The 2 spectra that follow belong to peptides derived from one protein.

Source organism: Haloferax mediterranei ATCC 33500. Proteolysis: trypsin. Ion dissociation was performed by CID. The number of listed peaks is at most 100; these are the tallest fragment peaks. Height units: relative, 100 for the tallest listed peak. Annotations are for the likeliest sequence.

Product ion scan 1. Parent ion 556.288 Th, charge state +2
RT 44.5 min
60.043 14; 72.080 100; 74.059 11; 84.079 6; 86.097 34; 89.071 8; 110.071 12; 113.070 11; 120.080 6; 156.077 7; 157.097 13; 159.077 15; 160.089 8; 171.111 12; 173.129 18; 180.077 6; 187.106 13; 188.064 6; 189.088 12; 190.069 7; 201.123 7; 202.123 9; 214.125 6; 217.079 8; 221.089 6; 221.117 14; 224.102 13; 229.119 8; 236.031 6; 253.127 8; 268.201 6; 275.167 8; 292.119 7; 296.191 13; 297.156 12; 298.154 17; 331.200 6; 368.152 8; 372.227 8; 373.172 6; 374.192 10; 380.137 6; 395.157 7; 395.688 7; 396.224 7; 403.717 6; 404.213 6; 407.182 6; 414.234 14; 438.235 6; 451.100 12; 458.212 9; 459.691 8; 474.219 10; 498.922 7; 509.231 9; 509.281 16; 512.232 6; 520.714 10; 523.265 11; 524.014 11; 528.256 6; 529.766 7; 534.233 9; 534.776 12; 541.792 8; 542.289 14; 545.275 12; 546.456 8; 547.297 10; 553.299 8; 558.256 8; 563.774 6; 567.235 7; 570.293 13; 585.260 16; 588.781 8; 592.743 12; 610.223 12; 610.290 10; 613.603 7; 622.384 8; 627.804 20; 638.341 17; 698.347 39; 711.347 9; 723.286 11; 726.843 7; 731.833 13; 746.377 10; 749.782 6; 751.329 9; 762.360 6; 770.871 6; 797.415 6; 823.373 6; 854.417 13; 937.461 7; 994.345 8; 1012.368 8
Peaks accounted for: 72.080 is imm. V | 74.059 is a1 | 84.079 is imm. K-NH3 | 86.097 is imm. L/I | 120.080 is imm. F | 159.077 is b2 | 373.172 is b4 | 438.235 is y4 | 474.219 is b5 | 638.341 is y6 | 854.417 is y8
Sequences that fit:
- TGVDTISGFSK, 98%

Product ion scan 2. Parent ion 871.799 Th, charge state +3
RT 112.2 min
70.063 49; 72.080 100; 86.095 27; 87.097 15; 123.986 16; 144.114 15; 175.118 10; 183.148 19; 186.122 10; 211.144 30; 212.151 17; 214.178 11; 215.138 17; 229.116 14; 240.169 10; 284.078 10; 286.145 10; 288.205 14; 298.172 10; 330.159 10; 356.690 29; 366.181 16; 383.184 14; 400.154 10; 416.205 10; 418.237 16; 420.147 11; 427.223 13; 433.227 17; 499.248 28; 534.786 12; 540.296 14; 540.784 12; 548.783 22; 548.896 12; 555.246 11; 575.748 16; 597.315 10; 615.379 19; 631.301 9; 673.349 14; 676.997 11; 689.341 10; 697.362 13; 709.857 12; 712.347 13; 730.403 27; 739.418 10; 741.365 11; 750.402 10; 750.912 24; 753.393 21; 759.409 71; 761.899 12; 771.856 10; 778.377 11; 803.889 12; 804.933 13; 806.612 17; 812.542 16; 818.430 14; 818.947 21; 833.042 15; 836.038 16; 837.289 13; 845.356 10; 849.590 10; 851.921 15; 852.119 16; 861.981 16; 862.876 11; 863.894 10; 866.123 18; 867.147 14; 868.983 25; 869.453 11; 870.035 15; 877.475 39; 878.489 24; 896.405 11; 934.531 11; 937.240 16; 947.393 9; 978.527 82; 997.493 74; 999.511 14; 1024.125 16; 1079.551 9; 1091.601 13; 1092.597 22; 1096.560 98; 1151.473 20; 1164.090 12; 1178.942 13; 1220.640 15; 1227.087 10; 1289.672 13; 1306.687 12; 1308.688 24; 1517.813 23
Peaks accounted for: 70.063 is imm. P | 72.080 is imm. V | 86.095 is imm. L/I | 175.118 is y1 | 183.148 is internal-PL-CO | 211.144 is internal-PL | 215.138 is internal-TL | 229.116 is internal-LD | 288.205 is y2 | 298.172 is internal-PLS | 356.690 is b6++ | 366.181 is b3-NH3 | 433.227 is b8-NH3++ | 499.248 is b9++ | 540.296 is internal-PLSEL | 548.783 is b10++ | 597.315 is b11++ | 615.379 is y5 | 697.362 is b13++ | 730.403 is y6 | 750.402 is y13-H2O++ | 750.912 is y13-NH3++ | 759.409 is y13++ | 761.899 is b14++ | 818.430 is b15++ | 866.123 is precursor-NH3+++ | 877.475 is y7 | 978.527 is y8 | 997.493 is b9 | 1079.551 is b10-NH3 | 1091.601 is y9 | 1096.560 is b10 | 1220.640 is y10 | 1289.672 is b12-NH3 | 1306.687 is b12 | 1517.813 is y13
Sequences that fit:
- ERPTLDVADVPLSELTFDDIVLR, 99%

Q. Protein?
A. Thymidylate synthase (thyA, I3R8M3).

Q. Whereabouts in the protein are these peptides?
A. TGVDTISGFSK (22-32), ERPTLDVADVPLSELTFDDIVLR (300-322).

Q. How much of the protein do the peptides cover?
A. In residues: 34 of 336, or 10%.